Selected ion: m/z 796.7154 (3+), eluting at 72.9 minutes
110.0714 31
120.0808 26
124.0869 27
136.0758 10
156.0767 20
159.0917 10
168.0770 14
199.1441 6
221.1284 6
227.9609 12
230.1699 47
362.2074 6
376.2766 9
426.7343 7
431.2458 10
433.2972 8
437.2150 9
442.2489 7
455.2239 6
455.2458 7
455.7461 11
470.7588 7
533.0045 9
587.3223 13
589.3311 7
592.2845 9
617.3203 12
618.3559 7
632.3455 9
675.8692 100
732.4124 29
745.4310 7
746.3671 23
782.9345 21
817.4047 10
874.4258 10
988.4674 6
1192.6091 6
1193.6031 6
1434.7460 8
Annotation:
y1 156.0767
y4 455.2239
y5 592.2845
b2 431.2458
b3 617.3203
b4 746.3671
b5 817.4047
b6 874.4258
b7 988.4674
y4-H2O 437.2150
a3 589.3311
imm(H) 110.0714
imm(F) 120.0808
imm(W) 159.0917
cleaved tag 230.1699
Best match: [TMT6plex]-SNWEAGNTFTC[Carbamidomethyl]SVLHEGLH
Assignment confidence: almost certain, 99%
Close rivals: none in contention
Mods: a TMT 6/10/11-plex tag on the N-terminus and carbamidomethylation on C11; Calculated monoisotopic mass: 2387.1167 Da; Precursor mass error: +3.2 ppm; Matched intensity: 40%; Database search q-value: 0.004; Cleavage: one end was not made by the enzyme

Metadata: The biological source of the sample is Drosophila melanogaster. Conditions of this sample: material: embryos; time: 18-24 h after egg laying; extract: anti-HA immunoprecipitation; mixed conditions: BRWD3-HA IP and Oregon-R control IP, 3 replicates each. Protease used: trypsin. Spectra were acquired by HCD fragmentation; the instrument was Orbitrap Fusion.